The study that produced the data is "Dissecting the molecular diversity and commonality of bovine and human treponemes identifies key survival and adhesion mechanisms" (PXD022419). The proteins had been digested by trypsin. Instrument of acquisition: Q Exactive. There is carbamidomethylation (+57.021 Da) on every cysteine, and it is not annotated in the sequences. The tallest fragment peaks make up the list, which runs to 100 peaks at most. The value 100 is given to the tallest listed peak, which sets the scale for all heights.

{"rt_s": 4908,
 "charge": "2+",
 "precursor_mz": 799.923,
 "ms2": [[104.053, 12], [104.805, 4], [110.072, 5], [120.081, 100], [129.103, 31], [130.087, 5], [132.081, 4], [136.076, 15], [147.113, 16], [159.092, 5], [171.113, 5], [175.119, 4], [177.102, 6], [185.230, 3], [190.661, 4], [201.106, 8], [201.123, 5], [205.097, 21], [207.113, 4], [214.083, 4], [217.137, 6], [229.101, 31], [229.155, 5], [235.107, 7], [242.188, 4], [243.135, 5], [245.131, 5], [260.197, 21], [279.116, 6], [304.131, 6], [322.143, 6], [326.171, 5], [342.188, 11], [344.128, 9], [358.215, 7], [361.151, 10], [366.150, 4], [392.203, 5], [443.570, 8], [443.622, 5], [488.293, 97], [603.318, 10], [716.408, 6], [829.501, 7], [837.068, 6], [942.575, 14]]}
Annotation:
m/z 120.081: Imm-F
m/z 488.293: y4
m/z 229.101: int. PM
m/z 129.103: y1-H2O
m/z 205.097: b2
m/z 260.197: y2
m/z 147.113: y1
m/z 942.575: y8
m/z 104.053: Imm-M
m/z 342.188: int. PML
m/z 361.151: b4-H2O
m/z 603.318: y5
m/z 344.128: int. DPM
m/z 201.106: int. PM-CO
m/z 358.215: int. MLI
m/z 235.107: int. SF
m/z 829.501: y7
m/z 279.116: int. FM
m/z 716.408: y6
m/z 304.131: int. SSF-H2O
m/z 177.102: a2
m/z 322.143: int. SSF
m/z 217.137: int. ML-CO
m/z 130.087: y1-NH3
m/z 326.171: int. IDP
m/z 392.203: int. FML
m/z 245.131: int. ML
m/z 207.113: int. SF-CO
m/z 366.150: int. SFM
m/z 242.188: y2-H2O
Suggested sequence: FGSSFMLIIDPMLK 99%
Chemical formula: C75H119N15O19S2 | Intensity explained: 84% | Cleavages seen: 8 of 13 | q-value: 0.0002 | Observed mass: 1597.831 Da | Order not shown by the fragments: F1-G2, S3-M6, P11-M12